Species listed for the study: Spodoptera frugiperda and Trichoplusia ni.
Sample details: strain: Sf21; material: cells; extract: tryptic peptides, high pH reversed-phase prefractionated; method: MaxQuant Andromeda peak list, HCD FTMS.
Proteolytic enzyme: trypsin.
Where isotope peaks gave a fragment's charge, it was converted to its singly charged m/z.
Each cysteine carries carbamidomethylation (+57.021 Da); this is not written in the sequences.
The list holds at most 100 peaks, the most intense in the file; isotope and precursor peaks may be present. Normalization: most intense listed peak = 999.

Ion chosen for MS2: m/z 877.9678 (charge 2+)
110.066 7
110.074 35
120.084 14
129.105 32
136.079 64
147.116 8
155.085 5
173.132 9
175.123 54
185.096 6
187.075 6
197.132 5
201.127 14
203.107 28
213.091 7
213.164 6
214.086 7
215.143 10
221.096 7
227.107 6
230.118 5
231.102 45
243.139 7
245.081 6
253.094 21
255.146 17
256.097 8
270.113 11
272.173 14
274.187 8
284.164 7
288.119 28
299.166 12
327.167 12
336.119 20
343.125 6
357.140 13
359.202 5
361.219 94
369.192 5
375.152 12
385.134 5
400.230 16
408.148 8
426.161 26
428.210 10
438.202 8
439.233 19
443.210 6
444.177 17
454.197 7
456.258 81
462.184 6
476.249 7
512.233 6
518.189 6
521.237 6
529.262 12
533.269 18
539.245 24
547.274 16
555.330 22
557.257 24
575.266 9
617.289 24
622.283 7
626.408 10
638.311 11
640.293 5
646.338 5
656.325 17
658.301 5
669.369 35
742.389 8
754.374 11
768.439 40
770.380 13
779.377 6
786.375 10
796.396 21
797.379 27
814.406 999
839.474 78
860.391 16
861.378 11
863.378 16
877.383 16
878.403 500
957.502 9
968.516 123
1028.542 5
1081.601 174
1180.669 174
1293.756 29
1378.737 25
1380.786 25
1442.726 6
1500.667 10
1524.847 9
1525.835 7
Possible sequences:
- TEGSSIVIEAVNVPSPR (confidence 99%)
Modifications: none | Elemental formula: C75H127N21O27 | Error: +0.0 ppm | Cleavages seen: 14 of 16 | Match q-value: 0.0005 | Precursor neutral mass: 1753.921 Da | Residues the ladder does not order: T1-E2, P16-R17
Interpreted peaks: y2 = 272.173 | y3 = 359.202 | y4 = 456.258 | y5 = 555.330 | y6 = 669.369 | y7 = 768.439 | y8 = 839.474 | y9 = 968.516 | y10 = 1081.601 | y11 = 1180.669 | y12 = 1293.756 | y13 = 1380.786 | y15 = 1524.847 | b3 = 288.119 | b4 = 375.152 | b5 = 462.184 | b6 = 575.266 | y2-NH3 = 255.146 | y4-NH3 = 439.233 | y9-NH3^2+ = 476.249 | b4-H2O = 357.140 | b5-H2O = 444.177 | b6-H2O = 557.257 | b7-H2O = 656.325 | a6 = 547.274